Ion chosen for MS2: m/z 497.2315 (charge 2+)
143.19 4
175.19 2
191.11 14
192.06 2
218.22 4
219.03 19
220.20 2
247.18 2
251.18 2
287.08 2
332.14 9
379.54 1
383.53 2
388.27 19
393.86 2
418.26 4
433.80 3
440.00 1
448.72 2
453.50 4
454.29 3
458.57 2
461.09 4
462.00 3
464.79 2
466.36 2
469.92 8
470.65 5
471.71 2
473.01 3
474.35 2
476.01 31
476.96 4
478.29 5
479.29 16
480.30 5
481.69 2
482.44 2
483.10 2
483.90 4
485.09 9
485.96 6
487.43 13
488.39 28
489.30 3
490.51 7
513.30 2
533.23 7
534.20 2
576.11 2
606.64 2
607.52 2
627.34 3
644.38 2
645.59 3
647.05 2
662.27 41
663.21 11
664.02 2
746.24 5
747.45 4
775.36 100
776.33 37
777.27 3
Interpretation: SMIEDAEAK
Confidence: almost certain, 99%
Modifications: none
Formula: C40H68N10O17S
Calculated mass: 992.4485 Da
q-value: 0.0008
From protein: Cysteine synthase (KP509_03G091800, A0A8T2V619)
Species: Ceratopteris richardii
Stretches of unproven order: S1-M2, A6-E7, A8-K9
Fragment annotation: {"191.11": "a2", "218.22": "y2", "219.03": "b2", "332.14": "b3", "388.27": "y7++", "418.26": "y4", "461.09": "b4", "488.39": "p-H2O++", "533.23": "y5", "534.20": "y5 M+1", "576.11": "b5", "662.27": "y6", "663.21": "y6 M+1", "775.36": "y7"}

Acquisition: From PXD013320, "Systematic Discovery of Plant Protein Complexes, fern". organism=Ceratopteris richardii. Native protein complexes of fern (Ceratopteris richardii) frond extract were separated by size exclusion chromatography to profile co-fractionating proteins. Runs are consecutive fractions of a single separation, with no treatment comparison. The sample: run type: fraction series; material: frond extract; extract: native extract, size exclusion chromatography. Peptides were produced with trypsin as the protease. The instrument in this experiment was Orbitrap Fusion. Expect fragment mass errors of up to 0.5 m/z.